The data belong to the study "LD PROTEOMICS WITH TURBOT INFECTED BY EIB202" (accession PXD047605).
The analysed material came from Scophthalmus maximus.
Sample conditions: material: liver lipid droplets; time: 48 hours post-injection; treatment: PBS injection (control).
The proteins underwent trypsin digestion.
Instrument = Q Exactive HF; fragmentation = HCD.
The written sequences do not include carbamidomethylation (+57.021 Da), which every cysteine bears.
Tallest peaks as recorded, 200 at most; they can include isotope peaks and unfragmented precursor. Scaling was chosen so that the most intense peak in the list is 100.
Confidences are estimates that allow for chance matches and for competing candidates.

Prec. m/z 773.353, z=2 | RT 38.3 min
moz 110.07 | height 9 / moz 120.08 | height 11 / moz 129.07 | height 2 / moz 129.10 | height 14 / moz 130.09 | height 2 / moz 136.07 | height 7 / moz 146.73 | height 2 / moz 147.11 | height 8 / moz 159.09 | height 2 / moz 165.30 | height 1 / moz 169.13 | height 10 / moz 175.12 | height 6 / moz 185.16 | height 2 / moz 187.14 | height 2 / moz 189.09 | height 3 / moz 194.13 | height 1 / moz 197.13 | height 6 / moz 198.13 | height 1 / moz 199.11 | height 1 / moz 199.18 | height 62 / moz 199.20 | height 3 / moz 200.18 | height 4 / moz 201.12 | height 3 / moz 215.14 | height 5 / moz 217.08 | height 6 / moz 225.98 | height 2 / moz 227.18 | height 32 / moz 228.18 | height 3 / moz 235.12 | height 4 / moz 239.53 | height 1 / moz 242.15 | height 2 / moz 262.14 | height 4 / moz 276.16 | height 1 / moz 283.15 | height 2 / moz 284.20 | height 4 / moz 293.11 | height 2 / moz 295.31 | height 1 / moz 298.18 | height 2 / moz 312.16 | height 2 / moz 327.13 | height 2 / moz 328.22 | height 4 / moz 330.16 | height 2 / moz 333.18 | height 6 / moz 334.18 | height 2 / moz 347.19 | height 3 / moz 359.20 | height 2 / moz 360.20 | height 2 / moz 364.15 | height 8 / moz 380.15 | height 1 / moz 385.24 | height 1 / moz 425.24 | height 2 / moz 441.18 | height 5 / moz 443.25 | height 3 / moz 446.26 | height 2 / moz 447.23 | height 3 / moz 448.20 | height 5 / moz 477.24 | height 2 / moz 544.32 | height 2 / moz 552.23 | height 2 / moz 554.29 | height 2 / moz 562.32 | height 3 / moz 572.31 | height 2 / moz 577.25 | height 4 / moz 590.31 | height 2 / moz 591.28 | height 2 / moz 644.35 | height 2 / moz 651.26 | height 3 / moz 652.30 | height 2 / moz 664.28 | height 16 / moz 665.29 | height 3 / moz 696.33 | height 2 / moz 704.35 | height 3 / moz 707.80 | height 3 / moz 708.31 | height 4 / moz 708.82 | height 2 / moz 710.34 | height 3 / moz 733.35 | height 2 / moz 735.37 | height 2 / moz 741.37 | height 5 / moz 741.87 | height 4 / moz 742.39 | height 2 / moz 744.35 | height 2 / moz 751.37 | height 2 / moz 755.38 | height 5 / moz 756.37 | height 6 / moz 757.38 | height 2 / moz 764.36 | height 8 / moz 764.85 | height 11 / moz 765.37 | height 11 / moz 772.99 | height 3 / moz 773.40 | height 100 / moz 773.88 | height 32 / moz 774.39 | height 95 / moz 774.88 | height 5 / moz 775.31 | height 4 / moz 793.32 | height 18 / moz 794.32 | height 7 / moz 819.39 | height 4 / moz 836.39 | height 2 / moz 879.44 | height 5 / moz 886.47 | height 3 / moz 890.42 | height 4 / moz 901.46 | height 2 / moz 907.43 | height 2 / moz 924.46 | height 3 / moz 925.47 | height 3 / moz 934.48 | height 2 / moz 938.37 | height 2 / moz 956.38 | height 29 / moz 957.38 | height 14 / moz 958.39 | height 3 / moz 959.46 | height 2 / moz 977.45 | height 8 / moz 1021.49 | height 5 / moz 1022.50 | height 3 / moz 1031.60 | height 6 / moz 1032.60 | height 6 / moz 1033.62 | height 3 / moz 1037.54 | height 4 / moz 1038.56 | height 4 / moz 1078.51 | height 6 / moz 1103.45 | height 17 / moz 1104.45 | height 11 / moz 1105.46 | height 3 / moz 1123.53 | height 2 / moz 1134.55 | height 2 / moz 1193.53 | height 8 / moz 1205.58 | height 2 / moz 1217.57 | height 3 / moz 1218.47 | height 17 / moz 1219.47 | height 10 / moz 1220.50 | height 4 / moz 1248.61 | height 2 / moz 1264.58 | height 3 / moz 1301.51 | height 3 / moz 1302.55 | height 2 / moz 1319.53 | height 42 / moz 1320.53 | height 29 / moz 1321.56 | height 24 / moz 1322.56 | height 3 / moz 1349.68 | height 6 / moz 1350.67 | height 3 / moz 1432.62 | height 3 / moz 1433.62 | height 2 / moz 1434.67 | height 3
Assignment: LLTDFYESEDADK
How sure: very strong
Modified residues: none | Formula: C68H100N14O27 | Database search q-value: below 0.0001 | Species: Scophthalmus maximus | Order not fixed by the main ion series: D10-A11
Peaks accounted for: 120.08: Imm-F, 129.10: y1-H2O+, 130.09: y1-NH3+, 136.07: Imm-Y, 147.11: y1+, 187.14: int. LT-CO, 189.09: int. TD-CO, 197.13: int. LT-H2O, 198.13: int. LT-H2O 13C, 199.18: a2+, 200.18: a2+ 13C, 215.14: int. LT, 217.08: int. TD, 227.18: b2+, 228.18: b2+ 13C, 262.14: y2+, 293.11: int. YE, 312.16: int. LTD-H2O, 328.22: b3+, 330.16: int. LTD, 364.15: int. TDF, 425.24: b4-H2O+, 443.25: b4+, 448.20: y4+, 477.24: int. LTDF, 552.23: y9++, 572.31: b5-H2O+, 577.25: y5+, 651.26: y11-H2O++, 664.28: y6+, 665.29: y6+ 13C, 707.80: y12-H2O++, 735.37: b6-H2O+, 775.31: y7-H2O+, 793.32: y7+, 794.32: y7+ 13C, 938.37: y8-H2O+, 956.38: y8+, 957.38: y8+ 13C, 958.39: y8+ 13C2, 1103.45: y9+, 1104.45: y9+ 13C, 1105.46: y9+ 13C2, 1218.47: y10+, 1219.47: y10+ 13C, 1301.51: y11-H2O+, 1319.53: y11+, 1320.53: y11+ 13C, 1432.62: y12+, 1433.62: y12+ 13C